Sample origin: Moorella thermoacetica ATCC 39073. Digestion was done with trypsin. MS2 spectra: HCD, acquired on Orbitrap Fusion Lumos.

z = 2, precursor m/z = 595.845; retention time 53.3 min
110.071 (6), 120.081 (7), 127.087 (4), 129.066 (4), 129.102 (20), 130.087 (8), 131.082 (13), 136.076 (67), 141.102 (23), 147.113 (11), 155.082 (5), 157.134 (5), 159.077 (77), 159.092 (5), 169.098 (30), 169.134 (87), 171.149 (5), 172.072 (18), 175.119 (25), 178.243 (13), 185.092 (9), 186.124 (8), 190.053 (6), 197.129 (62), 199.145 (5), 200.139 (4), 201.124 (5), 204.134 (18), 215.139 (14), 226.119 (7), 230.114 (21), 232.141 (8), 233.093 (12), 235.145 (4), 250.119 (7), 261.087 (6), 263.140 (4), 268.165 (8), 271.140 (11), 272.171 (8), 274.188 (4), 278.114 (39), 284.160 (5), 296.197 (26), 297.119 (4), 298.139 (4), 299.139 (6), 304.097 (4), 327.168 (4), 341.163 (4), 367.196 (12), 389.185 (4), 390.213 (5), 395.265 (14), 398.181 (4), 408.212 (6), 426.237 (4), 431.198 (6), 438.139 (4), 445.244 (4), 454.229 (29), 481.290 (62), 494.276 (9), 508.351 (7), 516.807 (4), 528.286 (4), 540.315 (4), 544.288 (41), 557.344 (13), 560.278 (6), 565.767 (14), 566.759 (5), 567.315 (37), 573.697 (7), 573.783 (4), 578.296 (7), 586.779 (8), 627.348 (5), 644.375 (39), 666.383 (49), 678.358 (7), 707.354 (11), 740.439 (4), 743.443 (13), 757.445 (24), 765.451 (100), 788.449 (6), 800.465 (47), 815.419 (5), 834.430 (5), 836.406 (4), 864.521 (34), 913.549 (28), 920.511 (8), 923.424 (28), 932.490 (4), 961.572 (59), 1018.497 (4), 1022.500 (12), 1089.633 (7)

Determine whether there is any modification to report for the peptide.
No.

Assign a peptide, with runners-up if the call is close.
TGAPVVVLSYGK (99%)

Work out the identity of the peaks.
129.102 y1-H2O, 130.087 y1-NH3, 131.082 a2, 136.076 immonium Y, 147.113 y1, 159.077 b2, 186.124 y2-H2O, 204.134 y2, 226.119 internal GAP, 230.114 b3, 268.165 internal APV, 296.197 internal PVV, 327.168 b4, 367.196 y3, 395.265 internal PVVV, 426.237 b5, 454.229 y4, 481.290 y9(2+), 508.351 internal PVVVL, 516.807 y10(2+), 567.315 y5, 666.383 y6, 765.451 y7, 864.521 y8, 961.572 y9, 1089.633 y11

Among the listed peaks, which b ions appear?
b2, b3, b4 and b5.